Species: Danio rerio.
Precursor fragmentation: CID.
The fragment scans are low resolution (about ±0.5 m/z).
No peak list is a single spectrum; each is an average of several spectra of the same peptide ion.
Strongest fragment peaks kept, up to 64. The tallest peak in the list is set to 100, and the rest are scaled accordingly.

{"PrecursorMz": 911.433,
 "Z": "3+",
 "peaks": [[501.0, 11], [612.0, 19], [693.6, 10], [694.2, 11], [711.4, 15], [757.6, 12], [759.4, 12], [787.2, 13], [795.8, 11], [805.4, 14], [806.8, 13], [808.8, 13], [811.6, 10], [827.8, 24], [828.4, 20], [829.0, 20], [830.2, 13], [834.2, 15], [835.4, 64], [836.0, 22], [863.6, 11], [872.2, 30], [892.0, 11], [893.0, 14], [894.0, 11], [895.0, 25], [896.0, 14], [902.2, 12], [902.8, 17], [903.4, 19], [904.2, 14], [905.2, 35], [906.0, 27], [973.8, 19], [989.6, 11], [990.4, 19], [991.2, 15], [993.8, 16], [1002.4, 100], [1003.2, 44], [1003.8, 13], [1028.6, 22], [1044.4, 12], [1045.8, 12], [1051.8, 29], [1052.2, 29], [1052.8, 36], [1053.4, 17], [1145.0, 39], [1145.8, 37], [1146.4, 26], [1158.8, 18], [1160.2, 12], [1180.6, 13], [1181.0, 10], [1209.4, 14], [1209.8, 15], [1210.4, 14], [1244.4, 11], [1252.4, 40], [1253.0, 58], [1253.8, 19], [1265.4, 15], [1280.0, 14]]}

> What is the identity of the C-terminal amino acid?
It is arginine (R).

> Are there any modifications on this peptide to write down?
The answer is no.

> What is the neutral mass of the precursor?
2731.277 Da, which is the difference m/z − 1.00728 multiplied by 3.

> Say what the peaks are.
y6 = 805.4; y8 = 990.4; y12(2+) = 759.4; y16(2+) = 1002.4; y17(2+) = 1052.2; y18(2+) = 1145.0; y19(2+) = 1180.6; y20(2+) = 1209.4; y21(2+) = 1253.0; y21(3+) = 835.4; b15(2+) = 872.2; b18(2+) = 1028.6; b20(2+) = 1158.8; b7-H2O = 711.4

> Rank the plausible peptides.
1. VESGAWVGYEHHDFQGQQFILER, 99%

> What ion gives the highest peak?
m/z 1002.4 = y16(2+); the last 16 residues (GYEHHDFQGQQFILER), charge 2+.

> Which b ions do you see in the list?
b15, b18 and b20.